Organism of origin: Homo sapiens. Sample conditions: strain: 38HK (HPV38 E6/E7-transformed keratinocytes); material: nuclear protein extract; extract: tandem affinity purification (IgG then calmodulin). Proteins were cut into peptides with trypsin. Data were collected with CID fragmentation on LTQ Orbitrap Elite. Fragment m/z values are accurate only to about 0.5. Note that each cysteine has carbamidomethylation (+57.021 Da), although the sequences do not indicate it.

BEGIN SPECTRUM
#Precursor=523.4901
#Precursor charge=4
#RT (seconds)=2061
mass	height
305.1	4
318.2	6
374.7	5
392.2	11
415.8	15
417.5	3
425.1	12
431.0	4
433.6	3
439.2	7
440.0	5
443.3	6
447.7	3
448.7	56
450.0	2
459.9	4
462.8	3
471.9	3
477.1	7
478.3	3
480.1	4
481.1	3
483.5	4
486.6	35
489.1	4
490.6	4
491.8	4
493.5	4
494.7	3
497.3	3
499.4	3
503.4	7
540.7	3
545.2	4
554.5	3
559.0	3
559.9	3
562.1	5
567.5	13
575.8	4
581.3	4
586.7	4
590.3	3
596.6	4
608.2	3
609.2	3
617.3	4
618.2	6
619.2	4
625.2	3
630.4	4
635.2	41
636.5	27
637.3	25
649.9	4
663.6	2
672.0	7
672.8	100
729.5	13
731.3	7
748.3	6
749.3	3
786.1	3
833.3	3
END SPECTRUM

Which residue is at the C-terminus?
K, lysine.

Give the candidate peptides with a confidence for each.
1) ADEDHYREQQALNESSAK: 0.98

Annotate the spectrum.
mz,ion
305.1,y3
392.2,y4
425.1,b10 3+
448.7,b11 3+
486.6,b12 3+
567.5,b14 3+
635.2,y6
636.5,b10 2+
672.8,b11 2+
748.3,y7
749.3,y7 iso1

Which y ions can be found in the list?
y3, y4, y6 and y7.

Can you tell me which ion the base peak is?
m/z 672.8 is identified as b11 2+, representing the first 11 residues (ADEDHYREQQA), charge 2+.

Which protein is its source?
Tumor protein p73 (TP73, O15350), residues 304 to 321.

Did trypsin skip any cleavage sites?
The number of missed sites is 1: after R7.